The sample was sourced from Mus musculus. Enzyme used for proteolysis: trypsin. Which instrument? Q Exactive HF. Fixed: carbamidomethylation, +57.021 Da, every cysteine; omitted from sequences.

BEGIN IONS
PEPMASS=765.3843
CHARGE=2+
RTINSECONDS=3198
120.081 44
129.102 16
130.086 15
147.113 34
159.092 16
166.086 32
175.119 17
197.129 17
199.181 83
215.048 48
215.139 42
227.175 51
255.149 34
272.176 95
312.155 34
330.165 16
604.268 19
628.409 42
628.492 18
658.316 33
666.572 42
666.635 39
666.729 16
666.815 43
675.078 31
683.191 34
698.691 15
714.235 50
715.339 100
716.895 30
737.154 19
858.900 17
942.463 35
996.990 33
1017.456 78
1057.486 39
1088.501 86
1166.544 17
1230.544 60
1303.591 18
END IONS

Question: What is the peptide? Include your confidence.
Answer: LIVM(+15.99)DNLGPEQER [0.99]

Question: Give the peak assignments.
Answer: 715.339 = y6; 199.181 = a2; 227.175 = b2; 1057.486 = y9; 942.463 = y8; 658.316 = y5; 1303.591 = y11; 175.119 = y1

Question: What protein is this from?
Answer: Signal-induced proliferation-associated 1-like protein 3 (Sipa1l3, G3X9J0), residues 1511 to 1523.

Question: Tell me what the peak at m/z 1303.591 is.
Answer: The ion y11 gives the peak at m/z 1303.591; it corresponds to the last 11 residues (VMDNLGPEQER), charge 1+.

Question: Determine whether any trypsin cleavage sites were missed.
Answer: No, none.